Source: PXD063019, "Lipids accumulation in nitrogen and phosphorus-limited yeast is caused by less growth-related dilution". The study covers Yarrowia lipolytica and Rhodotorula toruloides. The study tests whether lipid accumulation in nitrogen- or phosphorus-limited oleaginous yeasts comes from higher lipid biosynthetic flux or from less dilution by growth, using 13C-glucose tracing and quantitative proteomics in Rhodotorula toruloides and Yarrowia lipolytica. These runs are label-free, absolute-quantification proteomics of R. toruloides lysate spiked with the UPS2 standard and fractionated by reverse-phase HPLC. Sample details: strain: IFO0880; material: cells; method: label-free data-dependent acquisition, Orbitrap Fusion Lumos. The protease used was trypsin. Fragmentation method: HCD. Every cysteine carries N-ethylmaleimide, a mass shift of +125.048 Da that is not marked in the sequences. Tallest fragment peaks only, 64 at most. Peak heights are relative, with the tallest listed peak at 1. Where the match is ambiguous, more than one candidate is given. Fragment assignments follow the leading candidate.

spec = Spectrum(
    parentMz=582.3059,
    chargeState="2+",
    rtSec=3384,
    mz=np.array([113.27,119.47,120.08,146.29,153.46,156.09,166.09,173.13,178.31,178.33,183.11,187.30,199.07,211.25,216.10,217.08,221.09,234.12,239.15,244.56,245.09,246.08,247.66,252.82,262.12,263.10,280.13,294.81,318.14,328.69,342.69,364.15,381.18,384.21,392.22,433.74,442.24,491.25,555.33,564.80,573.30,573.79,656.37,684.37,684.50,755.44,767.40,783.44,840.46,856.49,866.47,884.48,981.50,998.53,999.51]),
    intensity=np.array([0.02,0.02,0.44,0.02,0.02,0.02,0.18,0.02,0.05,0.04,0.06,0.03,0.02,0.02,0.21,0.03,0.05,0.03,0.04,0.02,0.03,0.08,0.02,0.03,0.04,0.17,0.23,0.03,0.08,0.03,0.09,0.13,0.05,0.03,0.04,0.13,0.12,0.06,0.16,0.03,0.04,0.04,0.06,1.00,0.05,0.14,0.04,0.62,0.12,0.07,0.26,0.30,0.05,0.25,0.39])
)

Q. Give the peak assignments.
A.
- 166.09: y1 +F
- 280.13: y2 +N
- 381.18: y3 +T
- 442.24: b4
- 555.33: b5 +I
- 684.37: b6 +E
- 342.69: b6^2
- 783.44: b7 +V
- 392.22: b7^2
- 884.48: b8 +T
- 998.53: b9 +N
- 262.12: y2-H2O
- 263.10: y2-NH3
- 364.15: y3-NH3
- 239.15: b2-NH3
- 866.47: b8-H2O
- 433.74: b8-H2O^2
- 981.50: b9-NH3
- 491.25: b9-NH3^2
- 656.37: a6
- 755.44: a7
- 856.49: a8
- 573.30: precursor-H2O^2
- 573.79: precursor-NH3^2
- 216.10: int(TN)
- 120.08: immonium F

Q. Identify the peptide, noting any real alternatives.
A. VRADIEVTNF
Probability correct: 99%

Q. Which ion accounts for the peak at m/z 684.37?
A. m/z 684.37 is identified as b6, representing the first 6 residues (VRADIE), charge 1+.

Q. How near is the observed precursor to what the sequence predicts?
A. The error is -0.9 ppm, given a calculated m/z of 582.3064.

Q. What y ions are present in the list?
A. y1, y2 and y3.